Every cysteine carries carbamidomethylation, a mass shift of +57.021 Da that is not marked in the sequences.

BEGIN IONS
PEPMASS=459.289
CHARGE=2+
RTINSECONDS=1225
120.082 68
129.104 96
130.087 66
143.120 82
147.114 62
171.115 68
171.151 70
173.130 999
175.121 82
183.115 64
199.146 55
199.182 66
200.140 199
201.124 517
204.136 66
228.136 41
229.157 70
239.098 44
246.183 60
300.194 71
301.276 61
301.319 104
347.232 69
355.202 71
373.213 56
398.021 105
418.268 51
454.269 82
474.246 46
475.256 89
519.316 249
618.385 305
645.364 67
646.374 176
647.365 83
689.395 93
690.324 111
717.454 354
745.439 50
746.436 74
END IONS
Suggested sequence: SLVVTATVK (high)
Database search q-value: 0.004
From protein: Procollagen C-endopeptidase enhancer 1 (PCOLCE, Q15113)
Position in protein: 336-344
Species: Homo sapiens
Observed mass: 916.563 Da
Order not fixed by the main ion series: S1-L2
Assignments: 147.114 -> y1; 246.183 -> y2; 347.232 -> y3; 418.268 -> y4; 519.316 -> y5; 618.385 -> y6; 717.454 -> y7; 201.124 -> b2; 300.194 -> b3; 129.104 -> y1-18; 130.087 -> y1-17; 229.157 -> y2-17; 183.115 -> b2-18; 173.130 -> a2; 171.151 -> int. VV-28; 199.146 -> int. VV; 373.213 -> int. VTAT

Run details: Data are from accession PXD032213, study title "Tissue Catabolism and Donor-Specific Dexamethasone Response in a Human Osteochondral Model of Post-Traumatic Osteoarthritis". The sample was prepared from Homo sapiens. Conditions of this sample: material: explant culture medium; clinical group: normal (Collins grade 0-1); treatment: no treatment; time: pooled medium days 3-21; medium: low-glucose phenol red-free DMEM. Protease for the digest: trypsin. Acquisition details: instrument Q Exactive HF-X, fragmentation HCD.